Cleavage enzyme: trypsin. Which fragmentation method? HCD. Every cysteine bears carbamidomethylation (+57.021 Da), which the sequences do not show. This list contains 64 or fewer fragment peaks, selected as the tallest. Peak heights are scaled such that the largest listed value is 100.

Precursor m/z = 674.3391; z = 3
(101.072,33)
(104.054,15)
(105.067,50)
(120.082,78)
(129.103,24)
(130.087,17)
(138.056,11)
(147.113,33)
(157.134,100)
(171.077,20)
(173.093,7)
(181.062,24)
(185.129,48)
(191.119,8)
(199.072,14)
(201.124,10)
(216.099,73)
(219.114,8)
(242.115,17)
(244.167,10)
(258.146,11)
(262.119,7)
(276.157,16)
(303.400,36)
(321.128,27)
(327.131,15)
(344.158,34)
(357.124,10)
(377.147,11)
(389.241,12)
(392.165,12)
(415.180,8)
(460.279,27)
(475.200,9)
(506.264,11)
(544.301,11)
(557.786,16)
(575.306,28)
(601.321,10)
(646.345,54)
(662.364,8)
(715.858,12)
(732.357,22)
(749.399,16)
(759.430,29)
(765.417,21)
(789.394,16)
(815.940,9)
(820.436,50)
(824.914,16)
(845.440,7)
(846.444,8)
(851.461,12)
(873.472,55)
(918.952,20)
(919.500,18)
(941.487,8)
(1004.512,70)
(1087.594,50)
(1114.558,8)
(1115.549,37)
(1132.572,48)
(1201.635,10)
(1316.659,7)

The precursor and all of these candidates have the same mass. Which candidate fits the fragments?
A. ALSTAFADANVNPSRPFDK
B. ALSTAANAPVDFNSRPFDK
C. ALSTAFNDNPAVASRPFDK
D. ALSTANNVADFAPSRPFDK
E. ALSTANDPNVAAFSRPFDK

Candidate C.

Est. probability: 90%
Marked peaks:
  120.082 immonium F
  129.103 y1-H2O
  130.087 y1-NH3
  147.113 y1
  157.134 a2
  185.129 b2
  244.167 a3
  258.146 int. VAS
  327.131 int. DNP
  377.147 int. FND
  506.264 y4
  544.301 y10++
  601.321 y11++
  662.364 y5
  715.858 y13++
  749.399 y6
  789.394 y14++
  820.436 y7
  824.914 y15++
  918.952 y17++
  919.500 y8
  1087.594 y10
  1201.635 y11
  1316.659 y12